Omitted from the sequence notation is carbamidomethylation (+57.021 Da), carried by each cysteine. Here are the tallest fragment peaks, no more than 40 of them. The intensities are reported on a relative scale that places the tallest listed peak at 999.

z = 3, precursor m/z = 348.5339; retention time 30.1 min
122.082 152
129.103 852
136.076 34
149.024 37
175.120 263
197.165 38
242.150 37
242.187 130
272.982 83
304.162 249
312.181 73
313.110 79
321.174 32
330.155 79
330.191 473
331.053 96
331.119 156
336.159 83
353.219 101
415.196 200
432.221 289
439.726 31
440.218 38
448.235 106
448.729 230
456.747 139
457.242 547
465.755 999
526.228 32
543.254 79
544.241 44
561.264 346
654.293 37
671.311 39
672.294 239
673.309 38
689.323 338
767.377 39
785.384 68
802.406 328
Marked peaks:
175.120: y1 +R
304.162: y2 +E
432.221: y3 +Q
561.264: y4 +E
689.323: y5 +Q
802.406: y6 +L
465.755: y7++ +K
242.187: b2 +LK
415.196: y3-NH3
543.254: y4-H2O
544.241: y4-NH3
671.311: y5-H2O
672.294: y5-NH3
336.159: y5-H2O++
785.384: y6-NH3
456.747: y7-H2O++
457.242: y7-NH3++
242.150: internal-LQ
Best hit: LKLQEQER [0.99]
Mods: none; Formula: C44H78N14O15; Calculated mass: 1042.5771 Da; Mass error: +2.6 ppm; Cleavages seen: 7 of 7; Taxon: Homo sapiens; Precursor neutral mass: 1042.580 Da; Residues the ladder does not order: none

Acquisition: Material from Homo sapiens was analysed. Fragmentation technique: HCD.